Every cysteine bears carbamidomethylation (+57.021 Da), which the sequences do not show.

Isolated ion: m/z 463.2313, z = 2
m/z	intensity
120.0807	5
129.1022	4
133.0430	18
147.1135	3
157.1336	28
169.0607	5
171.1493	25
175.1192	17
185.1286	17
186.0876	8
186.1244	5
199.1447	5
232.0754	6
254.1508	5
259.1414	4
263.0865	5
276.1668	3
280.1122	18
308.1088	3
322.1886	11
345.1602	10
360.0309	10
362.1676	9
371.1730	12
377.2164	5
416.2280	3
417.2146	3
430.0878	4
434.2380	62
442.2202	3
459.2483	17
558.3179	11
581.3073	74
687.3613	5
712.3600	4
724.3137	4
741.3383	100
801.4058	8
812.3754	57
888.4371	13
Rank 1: LACFGTTR 0.99
Modified residues: only the fixed ones
Elemental formula: C39H64N12O12S
Mass error: -0.7 ppm
Backbone bonds with an ion: 7 of 7
Protein's organism: Caenorhabditis elegans
Observed mass: 924.448 Da
Annotated peaks: y_1+ = 175.1192 | y_2+ = 276.1668 | y_3+ = 377.2164 | y_4+ = 434.2380 | y_5+ = 581.3073 | y_6+ = 741.3383 | y_6++ = 371.1730 | y_7+ = 812.3754 | b_2+ = 185.1286 | b_3+ = 345.1602 | y_2-NH3+ = 259.1414 | y_4-H2O+ = 416.2280 | y_4-NH3+ = 417.2146 | y_6-NH3+ = 724.3137 | y_6-H2O++ = 362.1676 | a_2+ = 157.1336 | internal AC = 232.0754 | internal CF-CO = 280.1122 | internal CF = 308.1088 | imm(F) = 120.0807 | imm(C(cam)) = 133.0430
Likely co-fragmented peptide: VVGQDSNEVHFR (3+), giving b_2+ = 199.1447 | y_2+ = 322.1886 | y_3+ = 459.2483 | y_4+ = 558.3179 | y_5+ = 687.3613 | y_6+ = 801.4058 | y_7+ = 888.4371

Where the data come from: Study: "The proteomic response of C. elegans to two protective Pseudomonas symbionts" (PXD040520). Biological source: Caenorhabditis elegans. The study asks how two protective Pseudomonas isolates from the natural C. elegans microbiota change the host proteome. Wild-type worms were raised on peptone-free medium plates with lawns of P. lurida MYb11, P. fluorescens MYb115 or the control E. coli OP50, and were harvested as young adults, with four biological replicates per diet. The sample: material: whole body; genotype: wild type; treatment: Pseudomonas lurida MYb11; time: 12 h post L4 (young adult); medium: peptone-free medium plates. The proteins underwent trypsin digestion. Mass spectrometer Orbitrap Fusion Lumos, fragmentation HCD.